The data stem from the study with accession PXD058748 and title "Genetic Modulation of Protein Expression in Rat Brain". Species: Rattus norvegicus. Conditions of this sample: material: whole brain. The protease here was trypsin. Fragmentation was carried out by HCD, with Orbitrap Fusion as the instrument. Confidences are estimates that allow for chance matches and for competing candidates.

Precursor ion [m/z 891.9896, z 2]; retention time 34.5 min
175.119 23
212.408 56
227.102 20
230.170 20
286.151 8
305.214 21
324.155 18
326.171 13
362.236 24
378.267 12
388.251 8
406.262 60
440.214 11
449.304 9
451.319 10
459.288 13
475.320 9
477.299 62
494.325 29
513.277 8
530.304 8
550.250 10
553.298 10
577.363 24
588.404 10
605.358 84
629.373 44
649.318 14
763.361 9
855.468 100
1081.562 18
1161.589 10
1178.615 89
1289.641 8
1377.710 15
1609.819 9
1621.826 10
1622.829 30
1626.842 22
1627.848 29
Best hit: [+304.2071]-TAQPPEPEVNLQR (99%)
Modifications: a TMTpro tag on the N-terminus | Monoisotopic mass: 1781.9597 Da | Precursor error: +2.8 ppm | Share of listed intensity explained: 72% | Protein: Protein kinase C theta type (Prkcq, Q9WTQ0) | Position in protein: 356-368 | Protein's organism: Rattus norvegicus
Labelled peaks: 855.468 (y7) | 1178.615 (y10) | 605.358 (b3) | 477.299 (b2) | 406.262 (b1) | 629.373 (y5) | 577.363 (a3) | 175.119 (y1) | 305.214 (cleaved tag) | 227.102 (internal PE) | 324.155 (internal PPE) | 1081.562 (y9) | 1377.710 (y12) | 649.318 (internal PPEPEV) | 459.288 (b2-H2O) | 326.171 (internal PEV) | 378.267 (a1) | 440.214 (internal PEVN) | 1161.589 (y10-NH3) | 550.250 (internal PPEPE) | 553.298 (internal PEVNL) | 449.304 (a2) | 1289.641 (y11-NH3) | 286.151 (y2-NH3) | 513.277 (y4-NH3) | 530.304 (y4)